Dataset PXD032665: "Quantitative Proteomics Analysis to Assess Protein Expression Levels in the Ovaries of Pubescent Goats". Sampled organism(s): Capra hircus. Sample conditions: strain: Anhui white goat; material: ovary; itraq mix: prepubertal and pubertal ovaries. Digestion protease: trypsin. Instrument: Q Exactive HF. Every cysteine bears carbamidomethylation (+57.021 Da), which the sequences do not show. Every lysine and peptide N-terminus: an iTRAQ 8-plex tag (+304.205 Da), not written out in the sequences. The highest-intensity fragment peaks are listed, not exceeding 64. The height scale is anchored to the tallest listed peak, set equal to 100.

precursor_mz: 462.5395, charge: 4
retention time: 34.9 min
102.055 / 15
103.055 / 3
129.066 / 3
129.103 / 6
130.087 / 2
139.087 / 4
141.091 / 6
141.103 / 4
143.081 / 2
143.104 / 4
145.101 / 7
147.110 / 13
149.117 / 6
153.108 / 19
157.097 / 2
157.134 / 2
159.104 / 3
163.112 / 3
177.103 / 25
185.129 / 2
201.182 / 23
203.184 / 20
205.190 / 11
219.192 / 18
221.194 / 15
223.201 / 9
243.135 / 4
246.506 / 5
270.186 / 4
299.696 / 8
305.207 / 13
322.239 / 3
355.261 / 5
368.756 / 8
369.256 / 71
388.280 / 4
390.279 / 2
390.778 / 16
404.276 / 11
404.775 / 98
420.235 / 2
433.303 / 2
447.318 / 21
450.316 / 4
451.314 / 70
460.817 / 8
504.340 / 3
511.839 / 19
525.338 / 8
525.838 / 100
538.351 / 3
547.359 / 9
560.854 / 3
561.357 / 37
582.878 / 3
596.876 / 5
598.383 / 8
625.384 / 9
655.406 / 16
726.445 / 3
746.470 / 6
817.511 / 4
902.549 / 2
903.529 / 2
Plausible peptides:
1. KALEAAGFK, 0.99
Theoretical neutral mass: 1846.1444 Da; Precursor error: -8.4 ppm; Explained intensity: 55%; Cleavages seen: 7 of 8; Observed mass: 1846.129 Da; Residues whose order the peaks leave open: L3-E4
Peak assignments: 102.055 (Imm-E), 129.066 (internal AG), 143.081 (internal AA), 157.134 (internal AL-CO), 185.129 (internal AL), 299.696 (y2^2+), 369.256 (b1^2+), 404.775 (b2^2+), 433.303 (y1-H2O), 451.314 (y1), 525.838 (b4^2+), 561.357 (b5^2+), 596.876 (b6^2+), 598.383 (y2), 625.384 (b7^2+), 655.406 (y3), 726.445 (y4)